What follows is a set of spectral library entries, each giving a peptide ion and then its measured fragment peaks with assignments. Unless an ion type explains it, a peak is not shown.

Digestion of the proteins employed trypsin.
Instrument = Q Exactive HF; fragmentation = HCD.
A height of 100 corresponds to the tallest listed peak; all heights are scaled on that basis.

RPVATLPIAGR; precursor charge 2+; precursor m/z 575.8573
157.108 100 = y1-H2O+;
994.604 89 = y10+;
175.119 70 = y1+;
638.398 46 = b6+;
158.092 32 = y1-NH3+;
567.345 29 = precursor-NH3++;
798.485 25 = y8+;
513.315 22 = y5+;
215.114 21 = y2-NH3+;
286.151 20 = y3-NH3+;
848.541 20 = b8+;
215.139 19 = int. TL;
157.133 18 = int. IA-CO;
976.595 17 = b10+;
169.133 17 = int. PV-CO;
197.128 14 = int. PV;
727.448 12 = y7+;
820.540 12 = a8+;
897.551 12 = y9+;
919.581 12 = b9+;
496.289 11 = y5-NH3+;
237.134 11 = b2-NH3+;
183.149 10 = int. LP-CO;
610.402 8 = a6+;
185.128 8 = int. IA;
566.856 8 = precursor-H2O++;
211.145 7 = int. LP;
173.092 7 = int. AT;
232.140 7 = y2+;
525.316 7 = b5+;
268.168 7 = int. PVA;
621.377 7 = b6-NH3+;
948.596 6 = a10+;
891.578 6 = a9+;
282.182 6 = int. PIA;
626.407 6 = y6+;
831.511 5 = b8-NH3+
Confidence: 99%

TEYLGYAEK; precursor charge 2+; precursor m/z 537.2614
203.103 100 = a2+;
136.076 85 = Imm-Y;
129.102 77 = y1-H2O+;
231.097 67 = b2+;
567.278 48 = y5+;
843.426 46 = y7+;
680.362 29 = y6+;
147.113 25 = y1+;
347.193 24 = y3+;
249.160 16 = int. YL-CO;
334.177 14 = int. YLG;
276.156 13 = y2+;
292.130 13 = int. GYA;
258.145 12 = y2-H2O+;
130.086 12 = y1-NH3+;
510.257 10 = y4+;
277.155 8 = int. YL;
394.161 7 = b3+;
221.093 7 = int. GY;
201.087 6 = int. AE;
421.172 5 = int. GYAE
Confidence: 99%

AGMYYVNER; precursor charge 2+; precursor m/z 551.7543
136.076 100 = Imm-Y;
680.336 64 = y5+;
843.400 47 = y6+;
517.273 34 = y4+;
175.119 26 = y1+;
267.116 23 = int. MY-CO;
260.106 16 = b3+;
418.205 13 = y3+;
129.066 12 = b2+;
299.139 10 = int. YY-CO;
401.177 7 = y3-NH3+;
161.074 6 = int. GM-CO;
1031.465 6 = y8+;
327.133 5 = int. YY;
974.439 5 = y7+;
295.113 5 = int. MY;
158.093 4 = y1-NH3+;
304.162 4 = y2+;
235.145 4 = int. YV-CO;
287.136 3 = y2-NH3+;
244.093 3 = int. NE;
189.070 3 = int. GM;
216.099 3 = int. NE-CO;
663.313 2 = y5-NH3+;
232.113 2 = a3+;
263.139 2 = int. YV
Confidence: 99%